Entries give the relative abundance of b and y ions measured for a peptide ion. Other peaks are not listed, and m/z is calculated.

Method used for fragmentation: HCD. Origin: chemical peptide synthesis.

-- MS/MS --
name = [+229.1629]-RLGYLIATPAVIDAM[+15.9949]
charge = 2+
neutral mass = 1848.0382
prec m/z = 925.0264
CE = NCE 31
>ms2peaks
166.053=100 "y1"
237.090=81 "y2"
643.395=77 "b10++"
692.929=65 "b11++"
806.985=49 "b13++"
352.117=37 "y3"
559.350=33 "b8++"
465.201=29 "y4"
1117.693=27 "b8"
732.360=24 "y7"
749.471=15 "b12++"
1016.645=13 "b7"
945.608=12 "b6"
508.826=11 "b7++"
386.271=10 "b1"
832.524=9 "b5"
1384.851=9 "b11"
842.503=7 "b14++"
1285.783=7 "b10"
607.877=6 "b9++"
564.270=4 "y5"
719.440=4 "b4"
499.355=3 "b2"
1497.935=3 "b12"
1612.962=3 "b13"
556.377=2 "b3"

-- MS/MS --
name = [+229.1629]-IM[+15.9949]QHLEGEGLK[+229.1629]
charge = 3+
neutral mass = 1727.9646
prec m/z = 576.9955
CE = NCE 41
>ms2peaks
376.276=100 "y1"
732.445=98 "y5"
546.381=93 "y3"
618.348=89 "b3"
861.488=80 "y6"
490.290=61 "b2"
378.207=52 "b4++"
343.254=41 "b1"
755.407=28 "b4"
489.360=25 "y2"
974.572=23 "y7"
675.424=21 "y4"
434.749=7 "b5++"
499.271=7 "b6++"
527.781=5 "b7++"
556.319=5 "y8++"
592.303=2 "b8++"
620.348=2 "y9++"
997.534=2 "b6"
1111.631=2 "y8"

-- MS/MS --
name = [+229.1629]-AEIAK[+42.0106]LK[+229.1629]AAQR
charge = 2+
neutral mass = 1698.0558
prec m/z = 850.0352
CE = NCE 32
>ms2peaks
430.250=100 "b2"
175.119=55 "y1"
301.207=50 "b1"
1156.736=45 "y8"
543.334=39 "b3"
784.477=38 "b5"
614.371=32 "b4"
1269.820=32 "y9"
915.594=29 "y6"
1398.863=29 "y10"
635.414=26 "y9++"
762.979=26 "b10++"
1085.699=26 "y7"
445.252=25 "y4"
802.510=21 "y5"
698.950=19 "b9++"
897.561=17 "b6"
663.431=14 "b8++"
699.935=14 "y10++"
1254.819=12 "b7"
374.215=10 "y3"
627.913=10 "b7++"
303.178=9 "y2"

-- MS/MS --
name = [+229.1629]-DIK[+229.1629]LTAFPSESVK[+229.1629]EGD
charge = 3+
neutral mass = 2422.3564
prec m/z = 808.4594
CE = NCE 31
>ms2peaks
624.392=100 "b7++"
550.858=58 "b6++"
1176.595=43 "y9"
515.339=25 "b5++"
588.801=20 "y9++"
677.367=18 "y4"
780.956=14 "b10++"
863.467=13 "y6"
464.815=11 "b4++"
1079.542=10 "y8"
1247.776=10 "b7"
776.435=8 "y5"
408.273=7 "b3++"
1040.091=7 "y15++"
1100.708=7 "b6"
1323.663=7 "y10"
345.197=6 "b1"
716.434=6 "b9++"
824.472=6 "b11++"
662.335=5 "y10++"
672.918=4 "b8++"
992.510=4 "y7"
1394.700=4 "y11"
458.281=3 "b2"
874.006=3 "b12++"
983.549=3 "y14++"
1495.748=2 "y12"

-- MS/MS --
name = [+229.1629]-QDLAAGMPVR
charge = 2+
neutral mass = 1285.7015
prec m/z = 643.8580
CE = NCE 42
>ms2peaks
175.119=100 "y1"
473.256=85 "b2"
785.435=71 "b6"
814.460=39 "y8"
586.340=37 "b3"
657.377=37 "b4"
371.240=26 "y3"
358.229=24 "b1"
728.414=19 "b5"
701.376=18 "y7"
916.476=13 "b7"
929.487=11 "y9"
630.339=10 "y6"
559.302=7 "y5"
502.281=4 "y4"
1112.597=4 "b9"

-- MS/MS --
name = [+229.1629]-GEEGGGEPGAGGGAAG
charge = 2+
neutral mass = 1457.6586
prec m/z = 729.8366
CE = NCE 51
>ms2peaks
845.384=100 "b7"
716.341=99 "b6"
659.320=62 "b5"
416.234=50 "b2"
545.277=47 "b3"
602.298=30 "b4"
287.192=22 "b1"
147.076=20 "y2"
999.458=10 "b9"
942.437=9 "b8"
218.114=2 "y3"

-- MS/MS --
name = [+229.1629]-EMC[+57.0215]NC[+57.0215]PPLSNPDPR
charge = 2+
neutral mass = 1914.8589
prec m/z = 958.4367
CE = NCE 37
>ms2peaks
272.172=100 "y2"
175.119=16 "y1"
924.357=14 "b5"
359.213=9 "b1"
764.327=7 "b4"
992.516=5 "y9"
490.253=4 "b2"
650.284=4 "b3"
1021.410=2 "b6"
1231.547=2 "b8"
1318.579=2 "b9"
1432.622=2 "b10"
1644.702=2 "b12"

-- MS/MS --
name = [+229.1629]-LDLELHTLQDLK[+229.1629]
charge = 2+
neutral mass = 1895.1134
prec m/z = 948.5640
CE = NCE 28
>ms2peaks
489.360=100 "y2"
458.281=54 "b2"
700.408=47 "b4"
813.492=39 "b5"
946.577=35 "y6"
376.276=30 "y1"
1083.636=29 "y7"
950.551=27 "b6"
1407.768=25 "b10"
604.387=18 "y3"
845.529=18 "y5"
732.445=17 "y4"
571.365=14 "b3"
343.254=13 "b1"
1196.720=13 "y8"
1438.847=11 "y10"
704.388=9 "b10++"
1051.599=9 "b7"
1164.683=8 "b8"
777.440=7 "y11++"
719.927=6 "y10++"
1292.741=5 "b9"
1325.763=5 "y9"
760.930=4 "b11++"
1520.852=4 "b11"
1553.874=3 "y11"
542.322=2 "y7++"
598.864=2 "y8++"

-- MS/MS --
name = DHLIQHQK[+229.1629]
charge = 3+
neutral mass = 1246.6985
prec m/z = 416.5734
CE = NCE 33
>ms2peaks
376.276=100 "y1"
504.334=87 "y2"
253.093=85 "b2"
321.200=55 "y3++"
498.314=45 "y6++"
366.177=32 "b3"
641.393=24 "y3"
441.772=15 "y5++"
479.261=14 "b4"
607.320=13 "b5"
385.230=12 "y4++"

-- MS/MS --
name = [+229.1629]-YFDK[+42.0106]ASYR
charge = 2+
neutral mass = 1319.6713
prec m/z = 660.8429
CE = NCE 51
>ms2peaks
175.119=100 "y1"
655.329=98 "b3"
393.234=64 "b1"
666.357=36 "y5"
540.302=19 "b2"
338.182=18 "y2"
825.434=16 "b4"
425.214=11 "y3"
496.251=10 "y4"
781.384=3 "y6"
896.472=3 "b5"